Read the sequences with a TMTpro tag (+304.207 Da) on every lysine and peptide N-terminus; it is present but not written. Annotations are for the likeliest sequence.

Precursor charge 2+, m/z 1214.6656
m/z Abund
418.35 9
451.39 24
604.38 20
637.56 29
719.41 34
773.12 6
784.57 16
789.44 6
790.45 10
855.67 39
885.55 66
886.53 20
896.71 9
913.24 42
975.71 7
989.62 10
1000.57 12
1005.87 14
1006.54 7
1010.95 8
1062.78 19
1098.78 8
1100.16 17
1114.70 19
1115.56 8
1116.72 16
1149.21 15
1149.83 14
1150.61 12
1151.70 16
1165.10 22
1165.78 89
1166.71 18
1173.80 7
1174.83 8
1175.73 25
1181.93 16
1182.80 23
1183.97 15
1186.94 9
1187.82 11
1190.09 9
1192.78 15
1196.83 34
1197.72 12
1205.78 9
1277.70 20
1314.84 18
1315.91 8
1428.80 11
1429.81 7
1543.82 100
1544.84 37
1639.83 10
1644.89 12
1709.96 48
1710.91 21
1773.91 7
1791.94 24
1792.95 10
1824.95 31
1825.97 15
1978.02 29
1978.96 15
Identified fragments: 451.39 is y1+ +K; 637.56 is y2+ +W; 784.57 is y3+ +F; 885.55 is y4+ +T; 1000.57 is y5+ +D; 1114.70 is y6+ +N; 1277.70 is y7+ +Y; 1709.96 is y8+ +K; 855.67 is y8++; 1824.95 is y9+ +D; 913.24 is y9++; 418.35 is b1+ +I; 604.38 is b3+ +AD; 719.41 is b4+ +D; 1151.70 is b5+ +K; 1314.84 is b6+ +Y; 1428.80 is b7+ +N; 1543.82 is b8+ +D; 1644.89 is b9+ +T; 1791.94 is b10+ +F; 896.71 is b10++; 1978.02 is b11+ +W; 989.62 is b11++; 1773.91 is b10-H2O+; 1205.78 is p-H2O++; 886.53 is y4+ isotope; 1115.56 is y6+ isotope; 1315.91 is b6+ isotope; 1429.81 is b7+ isotope; 1544.84 is b8+ isotope; 1710.91 is y8+ isotope; 1792.95 is b10+ isotope; 1825.97 is y9+ isotope; 1978.96 is b11+ isotope
Proposed peptides:
1) IADDKYNDTFWK (high, 99%)
Mods: only the fixed ones
Formula: C94[13C]21H173N19[15N]6O31
Calculated monoisotopic mass: 2427.3256 Da
Share of listed intensity explained: 62%
Bonds covered: 10 of 11
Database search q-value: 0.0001
Observed mass: 2427.317 Da

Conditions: Sample: Homo sapiens. Recorded for this sample: strain: HEK293T; material: cultured cells; extract: AHA-labelled newly synthesized proteins, streptavidin enrichment. Digestion protease: trypsin. Mass spectrometer: Orbitrap Fusion Lumos. Fragmentation method: CID. Low-resolution MS/MS; allow 0.5 m/z on fragment masses.